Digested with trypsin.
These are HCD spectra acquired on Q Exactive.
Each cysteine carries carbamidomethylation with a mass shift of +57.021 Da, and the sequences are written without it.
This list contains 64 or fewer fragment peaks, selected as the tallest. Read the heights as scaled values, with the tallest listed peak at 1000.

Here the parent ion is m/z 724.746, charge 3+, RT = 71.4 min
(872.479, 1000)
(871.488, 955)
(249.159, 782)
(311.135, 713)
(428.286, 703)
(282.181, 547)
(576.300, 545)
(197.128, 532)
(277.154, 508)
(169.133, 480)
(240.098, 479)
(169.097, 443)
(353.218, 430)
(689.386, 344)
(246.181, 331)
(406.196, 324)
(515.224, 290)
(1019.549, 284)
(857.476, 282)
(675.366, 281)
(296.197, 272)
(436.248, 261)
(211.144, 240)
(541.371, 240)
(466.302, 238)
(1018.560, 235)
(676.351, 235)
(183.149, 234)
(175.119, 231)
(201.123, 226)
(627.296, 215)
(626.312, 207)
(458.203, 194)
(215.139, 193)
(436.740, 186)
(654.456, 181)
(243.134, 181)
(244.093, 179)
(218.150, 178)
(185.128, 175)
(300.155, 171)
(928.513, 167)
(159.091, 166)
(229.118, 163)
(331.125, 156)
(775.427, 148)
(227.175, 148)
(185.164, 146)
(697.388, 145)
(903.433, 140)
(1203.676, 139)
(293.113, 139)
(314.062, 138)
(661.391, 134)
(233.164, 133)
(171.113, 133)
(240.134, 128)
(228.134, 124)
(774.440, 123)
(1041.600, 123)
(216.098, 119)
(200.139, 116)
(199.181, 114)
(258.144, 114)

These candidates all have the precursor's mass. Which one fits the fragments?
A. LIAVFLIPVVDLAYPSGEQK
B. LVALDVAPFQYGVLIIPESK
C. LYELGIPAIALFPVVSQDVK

Option: C; peptide: LYELGIPAIALFPVVSQDVK.

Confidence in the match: 0.99
Peak labels:
y8	871.488
a2	249.159
IPA internal	282.181
b5	576.300
b2	277.154
PAIA internal	353.218
b6	689.386
y2	246.181
b3	406.196
b8	857.476
y6	675.366
PVV internal	296.197
y8++	436.248
PAIAL internal	466.302
y9	1018.560
PVVSQD internal	626.312
ELG internal	300.155
SQD internal	331.125
a6	661.391
y7	774.440
b10	1041.600